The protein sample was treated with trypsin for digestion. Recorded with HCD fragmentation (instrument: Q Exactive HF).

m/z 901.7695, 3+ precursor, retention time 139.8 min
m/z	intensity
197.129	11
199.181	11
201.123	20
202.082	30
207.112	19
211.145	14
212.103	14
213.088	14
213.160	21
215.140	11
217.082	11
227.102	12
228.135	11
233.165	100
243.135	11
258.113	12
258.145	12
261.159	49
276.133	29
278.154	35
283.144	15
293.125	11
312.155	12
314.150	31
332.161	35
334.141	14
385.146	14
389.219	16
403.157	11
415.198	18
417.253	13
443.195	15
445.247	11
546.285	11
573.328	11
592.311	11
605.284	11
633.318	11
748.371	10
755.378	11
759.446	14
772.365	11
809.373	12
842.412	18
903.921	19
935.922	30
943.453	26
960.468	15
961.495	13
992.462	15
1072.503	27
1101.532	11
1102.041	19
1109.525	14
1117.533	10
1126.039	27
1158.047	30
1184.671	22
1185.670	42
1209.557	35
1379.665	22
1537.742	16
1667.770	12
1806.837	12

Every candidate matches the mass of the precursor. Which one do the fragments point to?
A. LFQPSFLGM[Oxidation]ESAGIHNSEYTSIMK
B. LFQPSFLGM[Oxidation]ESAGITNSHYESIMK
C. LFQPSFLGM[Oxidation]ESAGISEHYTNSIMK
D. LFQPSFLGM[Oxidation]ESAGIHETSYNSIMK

Best fit: D
b and y ion matches: 12 for A, 11 for B, 12 for C and 16 for D.

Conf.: 99%
Fragment ions: 278.154 = y2; 592.311 = y5; 755.378 = y6; 842.412 = y7; 943.453 = y8; 1072.503 = y9; 1209.557 = y10; 605.284 = y10^2+; 1379.665 = y12; 1537.742 = y14; 935.922 = y17^2+; 992.462 = y18^2+; 1109.525 = y20^2+; 1158.047 = y21^2+; 772.365 = y21^3+; 261.159 = b2; 389.219 = b3; 1806.837 = y17-CH4SO; 903.921 = y17-CH4SO^2+; 960.468 = y18-CH4SO^2+; 1126.039 = y21-CH4SO^2+; 233.165 = a2; 314.150 = internal PSF-H2O; 332.161 = internal PSF; 445.247 = internal PSFL